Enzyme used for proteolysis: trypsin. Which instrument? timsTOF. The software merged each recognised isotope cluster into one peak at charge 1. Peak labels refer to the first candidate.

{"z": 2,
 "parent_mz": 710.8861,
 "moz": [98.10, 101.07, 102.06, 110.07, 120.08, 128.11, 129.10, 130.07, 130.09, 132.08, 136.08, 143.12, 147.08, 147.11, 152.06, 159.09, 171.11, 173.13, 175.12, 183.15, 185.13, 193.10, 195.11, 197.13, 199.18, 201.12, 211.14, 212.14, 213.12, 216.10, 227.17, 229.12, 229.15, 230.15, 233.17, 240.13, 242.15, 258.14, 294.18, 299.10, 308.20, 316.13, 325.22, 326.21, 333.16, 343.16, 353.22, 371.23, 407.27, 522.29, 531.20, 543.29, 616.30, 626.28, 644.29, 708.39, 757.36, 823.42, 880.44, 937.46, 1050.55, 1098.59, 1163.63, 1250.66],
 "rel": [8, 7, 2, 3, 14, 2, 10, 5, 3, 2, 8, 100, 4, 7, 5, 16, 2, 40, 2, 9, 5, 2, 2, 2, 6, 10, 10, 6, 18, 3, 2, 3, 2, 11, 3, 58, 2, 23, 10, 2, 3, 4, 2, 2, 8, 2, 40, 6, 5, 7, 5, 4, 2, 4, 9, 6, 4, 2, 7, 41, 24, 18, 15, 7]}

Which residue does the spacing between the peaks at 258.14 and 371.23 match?
gap=113.09; residue=leucine or isoleucine (L/I); residue mass=113.08

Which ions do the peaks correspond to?
120.08 -> imm F; 129.10 -> y1-18; 130.09 -> y1-17; 143.12 -> a1; 147.11 -> y1; 171.11 -> b1; 173.13 -> SL-28 internal; 199.18 -> LL-28 internal; 201.12 -> SL internal; 227.17 -> LL internal; 229.12 -> DI internal; 230.15 -> a2; 240.13 -> b2-18; 258.14 -> b2; 294.18 -> y2; 343.16 -> LGGD internal; 353.22 -> b3-18; 371.23 -> b3; 407.27 -> y3; 522.29 -> y4; 708.39 -> y6; 823.42 -> y7; 880.44 -> y8; 937.46 -> y9; 1050.55 -> y10; 1163.63 -> y11; 1250.66 -> y12

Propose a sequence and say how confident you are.
[Carbamidomethyl]-LSLLGGDSVDIFK (confidence 85%)

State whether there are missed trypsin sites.
Count: 0.

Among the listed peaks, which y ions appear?
y1, y2, y3, y4, y6, y7, y8, y9, y10, y11 and y12.

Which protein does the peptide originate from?
Bile salt-activated lipase (Cel, Q64285), residues 40 to 52.

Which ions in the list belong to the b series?
b1, b2 and b3.